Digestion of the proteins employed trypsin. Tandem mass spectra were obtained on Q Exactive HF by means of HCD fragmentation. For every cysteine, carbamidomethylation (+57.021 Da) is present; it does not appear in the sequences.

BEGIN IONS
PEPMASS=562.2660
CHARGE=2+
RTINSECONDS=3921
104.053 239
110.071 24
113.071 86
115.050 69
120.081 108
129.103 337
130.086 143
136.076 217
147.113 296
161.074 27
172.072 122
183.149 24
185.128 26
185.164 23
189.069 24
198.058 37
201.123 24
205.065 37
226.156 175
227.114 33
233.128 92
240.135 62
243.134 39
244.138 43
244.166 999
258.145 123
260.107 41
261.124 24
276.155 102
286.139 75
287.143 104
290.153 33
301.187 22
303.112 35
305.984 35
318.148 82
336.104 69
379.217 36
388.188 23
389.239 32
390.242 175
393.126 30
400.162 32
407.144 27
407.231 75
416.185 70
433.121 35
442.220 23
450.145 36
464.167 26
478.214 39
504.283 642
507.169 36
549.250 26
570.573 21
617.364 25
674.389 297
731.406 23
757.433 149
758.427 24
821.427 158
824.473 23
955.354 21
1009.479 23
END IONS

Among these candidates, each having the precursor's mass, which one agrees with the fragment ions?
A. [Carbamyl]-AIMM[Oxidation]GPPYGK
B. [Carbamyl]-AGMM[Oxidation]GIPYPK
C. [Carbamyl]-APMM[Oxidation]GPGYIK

B - [Carbamyl]-AGMM[Oxidation]GIPYPK. b and y ions with a match: 3 for A, 13 for B and 3 for C.

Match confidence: 0.85
Interpreted peaks:
104.053  immonium M
115.050  b1+
129.103  y1-H2O+
130.086  y1-NH3+
136.076  immonium Y
147.113  y1+
161.074  internal GM-CO
172.072  b2+
189.069  internal GM
205.065  internal M[Oxidation]G
226.156  y2-H2O+
233.128  internal PY-CO
244.166  y2+
261.124  internal PY
303.112  b3+
318.148  internal M[Oxidation]GI
336.104  internal GMM[Oxidation]
393.126  internal GMM[Oxidation]G
407.231  y3+
450.145  b4+
504.283  y4+
507.169  b5+
617.364  y5+
674.389  y6+
821.427  y7+
1009.479  y9+